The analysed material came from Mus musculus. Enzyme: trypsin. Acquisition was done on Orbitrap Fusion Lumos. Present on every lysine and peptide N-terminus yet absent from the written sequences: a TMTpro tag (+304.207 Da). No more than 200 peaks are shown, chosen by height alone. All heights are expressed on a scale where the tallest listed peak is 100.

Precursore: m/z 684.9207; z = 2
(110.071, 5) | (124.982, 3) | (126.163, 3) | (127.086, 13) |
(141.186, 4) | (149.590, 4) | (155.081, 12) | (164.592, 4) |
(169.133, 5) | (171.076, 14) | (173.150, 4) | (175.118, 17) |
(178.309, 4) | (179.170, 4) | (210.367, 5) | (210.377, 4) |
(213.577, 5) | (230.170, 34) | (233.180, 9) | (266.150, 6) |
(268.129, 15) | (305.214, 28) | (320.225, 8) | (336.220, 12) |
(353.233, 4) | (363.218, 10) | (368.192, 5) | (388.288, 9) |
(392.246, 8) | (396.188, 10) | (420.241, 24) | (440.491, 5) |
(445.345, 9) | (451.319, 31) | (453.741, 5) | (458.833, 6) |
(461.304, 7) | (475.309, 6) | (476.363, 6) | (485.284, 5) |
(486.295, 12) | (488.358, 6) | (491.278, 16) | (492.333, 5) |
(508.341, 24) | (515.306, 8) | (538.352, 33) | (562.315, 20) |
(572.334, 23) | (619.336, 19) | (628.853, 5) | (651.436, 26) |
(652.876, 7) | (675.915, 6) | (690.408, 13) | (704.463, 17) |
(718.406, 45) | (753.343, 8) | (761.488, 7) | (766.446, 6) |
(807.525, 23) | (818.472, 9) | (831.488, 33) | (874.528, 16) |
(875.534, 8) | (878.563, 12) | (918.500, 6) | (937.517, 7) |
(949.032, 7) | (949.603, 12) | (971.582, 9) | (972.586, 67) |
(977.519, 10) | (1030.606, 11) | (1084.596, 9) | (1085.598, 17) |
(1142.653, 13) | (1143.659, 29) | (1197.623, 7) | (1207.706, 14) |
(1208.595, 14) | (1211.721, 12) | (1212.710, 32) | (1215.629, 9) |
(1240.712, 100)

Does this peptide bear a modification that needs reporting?
Yes. Present: deamidation on N1.

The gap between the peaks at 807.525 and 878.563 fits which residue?
The gap equals 71.038 and corresponds to alanine (A), which has a residue mass of 71.037.

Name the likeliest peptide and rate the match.
- N[+0.9840]AAGVISK (very strong, 99%)

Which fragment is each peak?
305.214,tag ion
392.246,a1
420.241,b1
451.319,y1
491.278,b2
538.352,y2
562.315,b3
619.336,b4
651.436,y3
675.915,precursor-H2O++
690.408,a5
718.406,b5
807.525,y5
831.488,b6
878.563,y6
949.603,y7

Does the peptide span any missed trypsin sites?
Missed cleavages: none.

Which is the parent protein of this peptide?
Titin (Ttn, A2ASS6), residues 30809 to 30816.

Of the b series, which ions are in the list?
b1, b2, b3, b4, b5 and b6.

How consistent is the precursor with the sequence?
Error in ppm: -0.1 (calculated m/z 684.9208).